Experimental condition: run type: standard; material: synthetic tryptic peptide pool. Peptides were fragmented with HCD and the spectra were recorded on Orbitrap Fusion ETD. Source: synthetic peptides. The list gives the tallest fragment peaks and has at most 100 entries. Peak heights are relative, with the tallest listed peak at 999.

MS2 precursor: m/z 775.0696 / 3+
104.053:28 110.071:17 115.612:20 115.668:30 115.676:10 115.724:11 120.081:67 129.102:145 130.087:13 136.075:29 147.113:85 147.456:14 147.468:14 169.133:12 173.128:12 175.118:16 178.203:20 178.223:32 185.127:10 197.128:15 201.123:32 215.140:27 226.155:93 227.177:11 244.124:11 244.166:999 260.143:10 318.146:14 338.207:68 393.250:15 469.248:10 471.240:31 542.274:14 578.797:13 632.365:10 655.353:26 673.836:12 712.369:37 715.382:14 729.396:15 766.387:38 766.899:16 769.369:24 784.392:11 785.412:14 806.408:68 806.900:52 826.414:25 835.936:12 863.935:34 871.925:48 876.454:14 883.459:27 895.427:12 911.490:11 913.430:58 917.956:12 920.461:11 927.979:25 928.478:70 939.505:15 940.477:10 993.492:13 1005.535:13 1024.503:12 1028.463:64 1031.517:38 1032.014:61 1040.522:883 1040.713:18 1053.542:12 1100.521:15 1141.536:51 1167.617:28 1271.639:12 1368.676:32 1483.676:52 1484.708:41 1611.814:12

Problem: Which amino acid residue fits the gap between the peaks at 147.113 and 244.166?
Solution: The observed gap, 97.053, agrees with the residue mass of proline (P), 97.053.

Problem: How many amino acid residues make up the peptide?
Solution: 21 amino acid residues.

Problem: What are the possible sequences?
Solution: [Gln->pyro-Glu]-QILMKDNLIDEELARAGADPK (0.99)

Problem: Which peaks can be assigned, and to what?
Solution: 147.11 -> y1; 244.17 -> y2; 578.80 -> y11++; 1271.64 -> y12; 1611.81 -> y15; 806.41 -> y15++; 863.94 -> y16++; 927.98 -> y17++; 993.49 -> y18++; 338.21 -> b3; 469.25 -> b4; 712.37 -> b6; 826.41 -> b7; 939.51 -> b8; 1167.62 -> b10; 883.46 -> b15++; 1040.52 -> b19++; 129.10 -> y1-H2O; 130.09 -> y1-NH3; 226.16 -> y2-H2O; 1031.52 -> b19-H2O++; 1032.01 -> b19-NH3++; 197.13 -> a2; 911.49 -> a8; 185.13 -> int. LA; 227.18 -> int. IL; 260.14 -> int. MK; 471.24 -> int. LIDE; 104.05 -> immonium M; 806.90 -> y15++ iso1

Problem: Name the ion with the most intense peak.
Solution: The ion at m/z 244.166 is y2, corresponding to the last 2 residues (PK), charge 1+.